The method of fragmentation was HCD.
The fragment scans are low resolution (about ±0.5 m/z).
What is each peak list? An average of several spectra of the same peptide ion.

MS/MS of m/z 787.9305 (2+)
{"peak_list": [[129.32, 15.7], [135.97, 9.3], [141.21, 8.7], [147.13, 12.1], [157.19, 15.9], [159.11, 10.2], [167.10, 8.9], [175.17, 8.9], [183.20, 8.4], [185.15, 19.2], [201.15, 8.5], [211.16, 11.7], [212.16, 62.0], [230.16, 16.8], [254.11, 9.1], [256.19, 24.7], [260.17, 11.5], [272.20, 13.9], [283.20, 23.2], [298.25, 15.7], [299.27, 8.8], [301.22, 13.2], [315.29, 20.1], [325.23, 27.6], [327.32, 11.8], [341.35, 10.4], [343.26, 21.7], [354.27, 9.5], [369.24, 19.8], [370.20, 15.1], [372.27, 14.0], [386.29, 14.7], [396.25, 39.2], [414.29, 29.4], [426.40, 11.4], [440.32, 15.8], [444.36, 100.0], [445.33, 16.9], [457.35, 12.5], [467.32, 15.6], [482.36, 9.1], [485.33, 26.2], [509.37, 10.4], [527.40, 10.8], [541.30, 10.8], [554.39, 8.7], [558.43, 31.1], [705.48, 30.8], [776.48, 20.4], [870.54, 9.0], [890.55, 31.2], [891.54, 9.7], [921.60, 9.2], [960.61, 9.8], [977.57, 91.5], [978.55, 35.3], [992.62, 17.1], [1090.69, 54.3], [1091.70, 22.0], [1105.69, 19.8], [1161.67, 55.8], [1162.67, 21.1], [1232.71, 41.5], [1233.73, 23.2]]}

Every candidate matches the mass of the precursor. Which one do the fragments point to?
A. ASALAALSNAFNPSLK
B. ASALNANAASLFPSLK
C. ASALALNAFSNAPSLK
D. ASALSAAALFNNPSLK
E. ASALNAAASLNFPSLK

Option A: ASALAALSNAFNPSLK.

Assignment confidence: 99%
Peak labels: 147.13 (y1 +K) | 260.17 (y2 +L) | 444.36 (y4 +PS) | 558.43 (y5 +N) | 705.48 (y6 +F) | 776.48 (y7 +A) | 890.55 (y8 +N) | 977.57 (y9 +S) | 1090.69 (y10 +L) | 1161.67 (y11 +A) | 1232.71 (y12 +A) | 159.11 (b2 +AS) | 230.16 (b3 +A) | 343.26 (b4 +L) | 414.29 (b5 +A) | 485.33 (b6 +A) | 870.54 (b10) | 141.21 (b2-H2O) | 212.16 (b3-H2O) | 325.23 (b4-H2O) | 396.25 (b5-H2O) | 467.32 (b6-H2O) | 315.29 (a4) | 386.29 (a5) | 457.35 (a6) | 445.33 (y4 13C) | 891.54 (y8 13C) | 978.55 (y9 13C) | 1091.70 (y10 13C) | 1162.67 (y11 13C) | 1233.73 (y12 13C)